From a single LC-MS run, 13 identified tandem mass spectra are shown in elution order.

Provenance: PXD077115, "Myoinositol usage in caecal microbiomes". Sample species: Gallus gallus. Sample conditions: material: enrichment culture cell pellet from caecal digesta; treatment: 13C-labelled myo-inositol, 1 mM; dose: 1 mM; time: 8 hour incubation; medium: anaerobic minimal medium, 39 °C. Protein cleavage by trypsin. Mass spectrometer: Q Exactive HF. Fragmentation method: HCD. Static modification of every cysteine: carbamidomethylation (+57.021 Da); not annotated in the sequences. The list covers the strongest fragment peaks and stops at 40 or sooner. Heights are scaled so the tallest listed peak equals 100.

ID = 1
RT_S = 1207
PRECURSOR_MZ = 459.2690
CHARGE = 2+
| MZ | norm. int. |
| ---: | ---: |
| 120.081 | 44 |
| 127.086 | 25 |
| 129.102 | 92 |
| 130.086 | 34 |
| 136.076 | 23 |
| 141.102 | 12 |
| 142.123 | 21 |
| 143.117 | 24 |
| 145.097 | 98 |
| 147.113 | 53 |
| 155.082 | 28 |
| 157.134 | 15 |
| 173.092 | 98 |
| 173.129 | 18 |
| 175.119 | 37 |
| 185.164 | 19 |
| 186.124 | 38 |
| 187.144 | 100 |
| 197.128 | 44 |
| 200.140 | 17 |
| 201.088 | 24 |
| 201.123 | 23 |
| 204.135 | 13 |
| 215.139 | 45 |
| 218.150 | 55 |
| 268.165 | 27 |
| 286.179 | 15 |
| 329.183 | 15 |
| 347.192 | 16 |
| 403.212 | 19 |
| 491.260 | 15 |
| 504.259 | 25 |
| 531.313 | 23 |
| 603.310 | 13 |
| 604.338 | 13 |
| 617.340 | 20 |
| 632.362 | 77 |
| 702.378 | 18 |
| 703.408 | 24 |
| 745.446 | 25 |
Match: ATITALEAK
How sure: 99%
Precursor error: +0.5 ppm
Explained peaks: 147.113 -> y1; 218.150 -> y2; 347.192 -> y3; 531.313 -> y5; 632.362 -> y6; 745.446 -> y7; 173.092 -> b2; 286.179 -> b3; 129.102 -> y1-H2O; 130.086 -> y1-NH3; 200.140 -> y2-H2O; 201.123 -> y2-NH3; 329.183 -> y3-H2O; 155.082 -> b2-H2O; 268.165 -> b3-H2O; 145.097 -> a2; 187.144 -> int TI-CO; 197.128 -> int TI-H2O; 201.088 -> int EA; 215.139 -> int TI

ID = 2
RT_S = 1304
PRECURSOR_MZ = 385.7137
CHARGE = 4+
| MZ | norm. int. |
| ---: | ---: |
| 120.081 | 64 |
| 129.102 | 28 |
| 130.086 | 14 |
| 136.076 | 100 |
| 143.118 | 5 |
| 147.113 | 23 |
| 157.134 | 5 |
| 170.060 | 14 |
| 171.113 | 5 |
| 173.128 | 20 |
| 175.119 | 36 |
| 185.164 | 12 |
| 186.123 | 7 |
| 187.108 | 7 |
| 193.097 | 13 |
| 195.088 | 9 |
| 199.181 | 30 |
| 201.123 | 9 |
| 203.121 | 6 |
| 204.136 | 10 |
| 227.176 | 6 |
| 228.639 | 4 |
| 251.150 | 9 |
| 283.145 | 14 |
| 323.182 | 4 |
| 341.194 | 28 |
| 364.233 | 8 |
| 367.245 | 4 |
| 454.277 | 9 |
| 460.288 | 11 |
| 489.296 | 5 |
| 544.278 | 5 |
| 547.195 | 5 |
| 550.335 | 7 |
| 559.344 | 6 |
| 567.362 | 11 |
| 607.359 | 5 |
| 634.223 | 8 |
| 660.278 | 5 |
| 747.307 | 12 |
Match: ILDRCDSILIHGK
How sure: 99%
Precursor error: +1.2 ppm
Explained peaks: 147.113 -> y1; 204.136 -> y2; 341.194 -> y3; 454.277 -> y4; 567.362 -> y5; 227.176 -> b2; 129.102 -> y1-H2O; 130.086 -> y1-NH3; 186.123 -> y2-H2O; 187.108 -> y2-NH3; 323.182 -> y3-H2O; 550.335 -> y5-NH3; 199.181 -> a2; 364.233 -> int LIH; 547.195 -> int DRCD

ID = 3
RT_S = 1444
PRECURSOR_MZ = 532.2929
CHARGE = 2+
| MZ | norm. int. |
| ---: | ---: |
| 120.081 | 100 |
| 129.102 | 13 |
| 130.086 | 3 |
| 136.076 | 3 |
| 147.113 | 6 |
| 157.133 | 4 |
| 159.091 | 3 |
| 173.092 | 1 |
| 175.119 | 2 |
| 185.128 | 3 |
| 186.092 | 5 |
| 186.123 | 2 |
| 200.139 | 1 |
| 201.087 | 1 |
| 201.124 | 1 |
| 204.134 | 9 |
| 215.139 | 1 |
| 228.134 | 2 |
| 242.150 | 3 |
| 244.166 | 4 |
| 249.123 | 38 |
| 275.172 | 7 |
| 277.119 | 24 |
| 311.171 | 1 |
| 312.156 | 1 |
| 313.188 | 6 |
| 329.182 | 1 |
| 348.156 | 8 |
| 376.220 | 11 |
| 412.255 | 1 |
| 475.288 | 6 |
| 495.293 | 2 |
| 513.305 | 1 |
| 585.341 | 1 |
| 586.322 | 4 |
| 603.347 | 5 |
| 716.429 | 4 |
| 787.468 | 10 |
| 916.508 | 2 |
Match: FEALQVTAGK
How sure: 99%
Precursor error: +0.3 ppm
Explained peaks: 147.113 -> y1; 204.134 -> y2; 275.172 -> y3; 376.220 -> y4; 475.288 -> y5; 603.347 -> y6; 716.429 -> y7; 787.468 -> y8; 916.508 -> y9; 277.119 -> b2; 348.156 -> b3; 129.102 -> y1-H2O; 130.086 -> y1-NH3; 186.123 -> y2-H2O; 585.341 -> y6-H2O; 586.322 -> y6-NH3; 249.123 -> a2; 157.133 -> int AL-CO; 173.092 -> int TA; 185.128 -> int AL; 200.139 -> int QV-CO; 201.087 -> int EA; 201.124 -> int VT; 228.134 -> int QV; 242.150 -> int LQ; 311.171 -> int QVT-H2O; 313.188 -> int ALQ; 329.182 -> int QVT; 412.255 -> int ALQV; 120.081 -> imm. F

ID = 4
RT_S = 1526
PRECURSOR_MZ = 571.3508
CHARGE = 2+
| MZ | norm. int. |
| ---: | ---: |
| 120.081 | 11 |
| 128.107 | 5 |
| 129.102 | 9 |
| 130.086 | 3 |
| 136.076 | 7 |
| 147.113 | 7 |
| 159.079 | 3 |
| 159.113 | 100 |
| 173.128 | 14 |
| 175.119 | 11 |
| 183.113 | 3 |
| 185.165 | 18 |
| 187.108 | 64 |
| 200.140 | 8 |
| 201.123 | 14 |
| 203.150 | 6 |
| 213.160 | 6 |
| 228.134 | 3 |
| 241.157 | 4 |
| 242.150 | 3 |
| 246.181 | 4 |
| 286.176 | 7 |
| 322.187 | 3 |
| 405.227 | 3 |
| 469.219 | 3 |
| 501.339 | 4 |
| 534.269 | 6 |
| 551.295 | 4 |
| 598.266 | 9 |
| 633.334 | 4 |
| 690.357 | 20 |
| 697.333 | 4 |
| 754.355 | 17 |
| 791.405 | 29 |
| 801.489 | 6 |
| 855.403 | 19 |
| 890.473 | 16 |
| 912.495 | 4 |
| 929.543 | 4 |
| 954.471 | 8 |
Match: VLQSNVAAIVK
How sure: 90%
Precursor error: +0.3 ppm
Explained peaks: 147.113 -> y1; 246.181 -> y2; 501.339 -> y5; 801.489 -> y8; 929.543 -> y9; 213.160 -> b2; 129.102 -> y1-H2O; 130.086 -> y1-NH3; 185.165 -> a2
Likely interfering peptide: SVVTGVEM(+15.99)FR, 2+, precursor 570.79. Ions: 175.119 -> y1; 187.108 -> b2; 286.176 -> b3; 322.187 -> y2; 469.219 -> y3; 598.266 -> y4; 697.333 -> y5; 754.355 -> y6; 855.403 -> y7; 954.471 -> y8

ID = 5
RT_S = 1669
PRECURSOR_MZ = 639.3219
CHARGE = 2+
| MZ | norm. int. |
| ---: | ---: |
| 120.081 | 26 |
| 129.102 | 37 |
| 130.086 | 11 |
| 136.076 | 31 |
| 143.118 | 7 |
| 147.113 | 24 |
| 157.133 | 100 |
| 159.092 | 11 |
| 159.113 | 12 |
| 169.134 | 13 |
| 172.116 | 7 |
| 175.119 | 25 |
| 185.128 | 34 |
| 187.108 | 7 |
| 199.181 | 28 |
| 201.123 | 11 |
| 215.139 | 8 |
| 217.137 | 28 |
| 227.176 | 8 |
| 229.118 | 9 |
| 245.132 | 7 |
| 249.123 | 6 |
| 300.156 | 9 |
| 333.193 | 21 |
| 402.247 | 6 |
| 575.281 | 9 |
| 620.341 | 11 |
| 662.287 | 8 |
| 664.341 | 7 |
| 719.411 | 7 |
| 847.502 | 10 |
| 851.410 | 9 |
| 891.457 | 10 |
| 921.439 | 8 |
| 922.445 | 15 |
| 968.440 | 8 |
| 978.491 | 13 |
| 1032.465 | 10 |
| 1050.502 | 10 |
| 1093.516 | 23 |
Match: ALDSGDVSTVWK
How sure: 99%
Precursor error: -0.5 ppm
Explained peaks: 147.113 -> y1; 333.193 -> y2; 620.341 -> y5; 719.411 -> y6; 891.457 -> y8; 978.491 -> y9; 1093.516 -> y10; 185.128 -> b2; 300.156 -> b3; 129.102 -> y1-H2O; 130.086 -> y1-NH3; 157.133 -> a2; 159.113 -> int VS-CO; 187.108 -> int VS; 201.123 -> int TV; 229.118 -> int LD; 159.092 -> imm. W

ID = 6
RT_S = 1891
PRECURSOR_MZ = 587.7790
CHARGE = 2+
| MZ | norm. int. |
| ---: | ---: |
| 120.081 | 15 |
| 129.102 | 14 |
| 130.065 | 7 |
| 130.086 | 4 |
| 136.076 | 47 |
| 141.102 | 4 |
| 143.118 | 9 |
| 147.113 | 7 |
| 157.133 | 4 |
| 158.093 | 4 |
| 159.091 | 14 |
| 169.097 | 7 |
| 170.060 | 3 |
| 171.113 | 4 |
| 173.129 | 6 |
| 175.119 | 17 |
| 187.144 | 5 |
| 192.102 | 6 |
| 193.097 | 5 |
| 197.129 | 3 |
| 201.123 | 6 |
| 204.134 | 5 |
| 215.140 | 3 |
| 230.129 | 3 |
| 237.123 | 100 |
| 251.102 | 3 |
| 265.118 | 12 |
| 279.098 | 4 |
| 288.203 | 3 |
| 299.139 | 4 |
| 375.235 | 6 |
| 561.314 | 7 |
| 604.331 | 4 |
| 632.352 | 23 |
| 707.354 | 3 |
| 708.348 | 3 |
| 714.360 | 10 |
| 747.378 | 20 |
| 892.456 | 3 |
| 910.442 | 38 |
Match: TYYDAWSLR
How sure: 99%
Precursor error: -1.7 ppm
Explained peaks: 175.119 -> y1; 288.203 -> y2; 375.235 -> y3; 561.314 -> y4; 632.352 -> y5; 747.378 -> y6; 910.442 -> y7; 265.118 -> b2; 158.093 -> y1-NH3; 237.123 -> a2; 173.129 -> int SL-CO; 201.123 -> int SL; 251.102 -> int YD-CO; 279.098 -> int YD; 136.076 -> imm. Y; 159.091 -> imm. W

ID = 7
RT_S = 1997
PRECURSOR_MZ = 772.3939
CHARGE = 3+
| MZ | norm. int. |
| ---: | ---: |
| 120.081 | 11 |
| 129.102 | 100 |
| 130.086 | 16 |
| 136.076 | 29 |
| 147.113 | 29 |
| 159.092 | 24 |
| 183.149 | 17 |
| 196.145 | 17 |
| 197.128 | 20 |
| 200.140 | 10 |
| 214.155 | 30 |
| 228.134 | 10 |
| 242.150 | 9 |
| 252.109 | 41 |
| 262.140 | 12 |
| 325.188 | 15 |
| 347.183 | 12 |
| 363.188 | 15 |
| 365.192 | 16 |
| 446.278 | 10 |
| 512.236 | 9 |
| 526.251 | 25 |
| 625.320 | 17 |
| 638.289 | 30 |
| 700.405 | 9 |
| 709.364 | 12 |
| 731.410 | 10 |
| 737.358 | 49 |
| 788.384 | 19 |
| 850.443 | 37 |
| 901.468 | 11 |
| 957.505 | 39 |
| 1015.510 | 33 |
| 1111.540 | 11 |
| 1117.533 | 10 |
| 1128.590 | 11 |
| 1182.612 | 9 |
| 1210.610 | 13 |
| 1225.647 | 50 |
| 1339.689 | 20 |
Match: QLSASARPTESVMPEGVEWIK
How sure: 90%
Precursor error: -1.2 ppm
Explained peaks: 147.113 -> y1; 446.278 -> y3; 731.410 -> y6; 957.505 -> y8; 242.150 -> b2; 129.102 -> y1-H2O; 130.086 -> y1-NH3; 1111.540 -> b11-NH3; 1210.610 -> b12-NH3; 214.155 -> a2; 512.236 -> int PEGVE; 159.092 -> imm. W

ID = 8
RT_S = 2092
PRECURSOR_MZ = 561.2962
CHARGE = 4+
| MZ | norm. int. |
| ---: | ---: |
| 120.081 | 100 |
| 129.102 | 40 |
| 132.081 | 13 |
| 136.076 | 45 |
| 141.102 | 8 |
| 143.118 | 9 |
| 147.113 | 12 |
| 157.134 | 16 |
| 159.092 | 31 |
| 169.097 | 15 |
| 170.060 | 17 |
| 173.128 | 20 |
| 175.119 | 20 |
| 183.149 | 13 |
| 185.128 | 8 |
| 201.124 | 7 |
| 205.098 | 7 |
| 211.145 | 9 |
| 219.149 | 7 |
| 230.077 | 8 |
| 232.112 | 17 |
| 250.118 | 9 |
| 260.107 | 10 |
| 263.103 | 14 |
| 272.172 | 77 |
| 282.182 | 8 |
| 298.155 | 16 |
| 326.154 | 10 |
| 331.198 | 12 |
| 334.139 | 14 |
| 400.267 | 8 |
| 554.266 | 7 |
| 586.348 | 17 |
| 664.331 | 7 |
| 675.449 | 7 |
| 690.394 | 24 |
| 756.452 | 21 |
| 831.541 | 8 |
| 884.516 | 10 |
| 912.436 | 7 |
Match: WKPPMIDNVNYQGIWKPR
How sure: 90%
Precursor error: +1.8 ppm
Explained peaks: 175.119 -> y1; 272.172 -> y2; 400.267 -> y3; 586.348 -> y4; 756.452 -> y6; 884.516 -> y7; 298.155 -> b2-NH3; 326.154 -> int PPM; 554.266 -> int PPMID; 136.076 -> imm. Y; 159.092 -> imm. W

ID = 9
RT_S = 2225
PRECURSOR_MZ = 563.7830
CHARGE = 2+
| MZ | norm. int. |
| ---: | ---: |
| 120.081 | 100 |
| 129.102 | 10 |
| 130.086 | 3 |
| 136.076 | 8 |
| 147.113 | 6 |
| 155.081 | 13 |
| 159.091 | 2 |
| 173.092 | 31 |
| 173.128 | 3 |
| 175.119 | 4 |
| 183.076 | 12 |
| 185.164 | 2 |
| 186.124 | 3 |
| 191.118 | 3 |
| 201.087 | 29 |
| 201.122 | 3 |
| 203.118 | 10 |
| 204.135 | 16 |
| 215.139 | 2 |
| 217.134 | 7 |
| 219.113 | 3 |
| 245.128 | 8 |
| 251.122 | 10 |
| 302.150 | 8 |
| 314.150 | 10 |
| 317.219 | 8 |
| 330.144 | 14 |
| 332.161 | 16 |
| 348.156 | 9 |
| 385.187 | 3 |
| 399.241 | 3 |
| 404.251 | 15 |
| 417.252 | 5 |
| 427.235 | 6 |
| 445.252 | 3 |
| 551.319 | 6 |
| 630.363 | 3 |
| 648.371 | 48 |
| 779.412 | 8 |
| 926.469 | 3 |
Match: EAFMPFSIGK
How sure: 99%
Precursor error: -1.3 ppm
Explained peaks: 147.113 -> y1; 204.135 -> y2; 317.219 -> y3; 404.251 -> y4; 551.319 -> y5; 648.371 -> y6; 779.412 -> y7; 201.087 -> b2; 348.156 -> b3; 129.102 -> y1-H2O; 130.086 -> y1-NH3; 186.124 -> y2-H2O; 630.363 -> y6-H2O; 183.076 -> b2-H2O; 330.144 -> b3-H2O; 173.092 -> a2; 173.128 -> int SI-CO; 191.118 -> int AF-CO; 201.122 -> int SI; 217.134 -> int PF-CO; 219.113 -> int AF; 245.128 -> int PF; 314.150 -> int PFS-H2O; 332.161 -> int PFS; 120.081 -> imm. F

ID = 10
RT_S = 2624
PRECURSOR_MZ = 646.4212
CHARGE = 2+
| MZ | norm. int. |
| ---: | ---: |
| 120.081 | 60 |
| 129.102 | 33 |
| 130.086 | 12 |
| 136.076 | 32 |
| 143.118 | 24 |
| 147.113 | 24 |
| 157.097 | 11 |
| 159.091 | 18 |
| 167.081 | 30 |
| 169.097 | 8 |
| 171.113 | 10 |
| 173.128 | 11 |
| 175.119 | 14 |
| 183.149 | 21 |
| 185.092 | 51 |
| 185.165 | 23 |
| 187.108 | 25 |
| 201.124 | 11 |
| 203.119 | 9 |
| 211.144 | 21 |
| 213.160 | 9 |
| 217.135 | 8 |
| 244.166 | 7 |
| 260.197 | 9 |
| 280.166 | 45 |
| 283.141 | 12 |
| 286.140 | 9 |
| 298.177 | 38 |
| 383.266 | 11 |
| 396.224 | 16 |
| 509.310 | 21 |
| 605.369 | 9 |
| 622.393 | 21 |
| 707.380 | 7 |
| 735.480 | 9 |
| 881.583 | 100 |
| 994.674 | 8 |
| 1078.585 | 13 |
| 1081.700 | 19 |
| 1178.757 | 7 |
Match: IPSIPANLLLLK
How sure: 99%
Precursor error: +0.3 ppm
Explained peaks: 147.113 -> y1; 260.197 -> y2; 881.583 -> y8; 994.674 -> y9; 1081.700 -> y10; 1178.757 -> y11; 211.144 -> b2; 298.177 -> b3; 129.102 -> y1-H2O; 130.086 -> y1-NH3; 280.166 -> b3-H2O; 183.149 -> a2; 283.141 -> int PAN; 396.224 -> int IPAN; 509.310 -> int PANLL; 622.393 -> int PANLLL

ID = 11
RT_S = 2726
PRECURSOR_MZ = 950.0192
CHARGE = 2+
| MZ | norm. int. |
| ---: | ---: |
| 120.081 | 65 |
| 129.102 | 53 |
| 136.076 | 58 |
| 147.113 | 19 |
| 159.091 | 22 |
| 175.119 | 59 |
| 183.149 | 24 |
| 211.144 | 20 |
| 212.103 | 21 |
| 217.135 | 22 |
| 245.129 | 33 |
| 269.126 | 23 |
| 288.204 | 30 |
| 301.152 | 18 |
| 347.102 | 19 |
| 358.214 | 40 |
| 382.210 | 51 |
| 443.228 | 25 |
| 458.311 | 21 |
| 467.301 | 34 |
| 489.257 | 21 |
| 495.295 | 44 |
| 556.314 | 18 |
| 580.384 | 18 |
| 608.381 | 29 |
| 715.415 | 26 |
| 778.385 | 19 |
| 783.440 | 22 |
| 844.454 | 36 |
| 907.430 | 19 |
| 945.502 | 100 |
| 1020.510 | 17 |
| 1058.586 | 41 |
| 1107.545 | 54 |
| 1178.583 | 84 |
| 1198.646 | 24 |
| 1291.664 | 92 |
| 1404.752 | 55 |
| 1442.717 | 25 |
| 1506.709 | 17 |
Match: LPNGLIIASLENFSPASR
How sure: 99%
Precursor error: -1.2 ppm
Explained peaks: 175.119 -> y1; 778.385 -> y7; 907.430 -> y8; 1020.510 -> y9; 1107.545 -> y10; 1178.583 -> y11; 1291.664 -> y12; 1404.752 -> y13; 211.144 -> b2; 382.210 -> b4; 495.295 -> b5; 608.381 -> b6; 183.149 -> a2; 467.301 -> a5; 580.384 -> a6; 212.103 -> int PN; 269.126 -> int PNG; 120.081 -> imm. F

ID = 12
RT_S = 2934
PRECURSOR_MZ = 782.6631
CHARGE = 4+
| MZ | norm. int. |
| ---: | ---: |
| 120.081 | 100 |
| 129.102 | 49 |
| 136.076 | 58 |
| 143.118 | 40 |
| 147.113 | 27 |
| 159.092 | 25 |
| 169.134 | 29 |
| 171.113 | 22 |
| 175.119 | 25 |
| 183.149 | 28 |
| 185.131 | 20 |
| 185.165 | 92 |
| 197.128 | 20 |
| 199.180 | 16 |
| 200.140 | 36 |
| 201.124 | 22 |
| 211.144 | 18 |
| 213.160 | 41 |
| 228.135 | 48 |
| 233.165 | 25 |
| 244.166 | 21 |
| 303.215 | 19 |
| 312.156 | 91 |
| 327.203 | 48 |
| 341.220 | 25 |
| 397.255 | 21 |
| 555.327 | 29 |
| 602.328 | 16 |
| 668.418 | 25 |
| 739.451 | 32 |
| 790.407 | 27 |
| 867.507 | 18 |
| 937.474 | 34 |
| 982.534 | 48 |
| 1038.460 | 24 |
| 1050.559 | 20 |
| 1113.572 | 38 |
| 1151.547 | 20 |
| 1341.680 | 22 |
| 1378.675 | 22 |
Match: VLNLLWNLAHSDDVPVDIMDQALSAHIK
How sure: 90%
Precursor error: +1.9 ppm
Explained peaks: 147.113 -> y1; 397.255 -> y3; 555.327 -> y5; 867.507 -> y8; 982.534 -> y9; 1113.572 -> y10; 1341.680 -> y12; 213.160 -> b2; 327.203 -> b3; 739.451 -> b6; 129.102 -> y1-H2O; 185.165 -> a2; 312.156 -> int DVP; 341.220 -> int LNL; 159.092 -> imm. W

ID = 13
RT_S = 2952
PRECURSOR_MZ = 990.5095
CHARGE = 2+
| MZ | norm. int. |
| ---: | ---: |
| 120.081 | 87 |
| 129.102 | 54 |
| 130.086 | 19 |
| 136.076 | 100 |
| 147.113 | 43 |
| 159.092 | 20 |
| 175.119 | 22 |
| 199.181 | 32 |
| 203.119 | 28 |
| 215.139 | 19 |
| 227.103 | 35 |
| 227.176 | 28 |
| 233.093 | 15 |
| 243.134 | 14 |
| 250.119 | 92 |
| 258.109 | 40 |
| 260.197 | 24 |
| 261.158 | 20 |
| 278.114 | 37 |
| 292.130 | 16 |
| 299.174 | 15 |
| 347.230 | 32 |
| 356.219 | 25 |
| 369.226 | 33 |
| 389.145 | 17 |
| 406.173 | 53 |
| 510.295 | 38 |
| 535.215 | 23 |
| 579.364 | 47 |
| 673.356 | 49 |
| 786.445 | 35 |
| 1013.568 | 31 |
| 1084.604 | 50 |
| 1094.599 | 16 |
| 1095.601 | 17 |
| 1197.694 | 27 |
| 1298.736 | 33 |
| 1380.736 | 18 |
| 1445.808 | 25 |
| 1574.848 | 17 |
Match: NYQEFTLANILYYSLK
How sure: 99%
Precursor error: +0.2 ppm
Explained peaks: 147.113 -> y1; 260.197 -> y2; 347.230 -> y3; 510.295 -> y4; 673.356 -> y5; 786.445 -> y6; 1013.568 -> y8; 1084.604 -> y9; 1197.694 -> y10; 1298.736 -> y11; 1445.808 -> y12; 1574.848 -> y13; 278.114 -> b2; 406.173 -> b3; 535.215 -> b4; 129.102 -> y1-H2O; 130.086 -> y1-NH3; 389.145 -> b3-NH3; 250.119 -> a2; 199.181 -> int IL-CO; 215.139 -> int TL; 227.176 -> int IL; 258.109 -> int QE; 292.130 -> int YQ; 299.174 -> int LAN; 120.081 -> imm. F; 136.076 -> imm. Y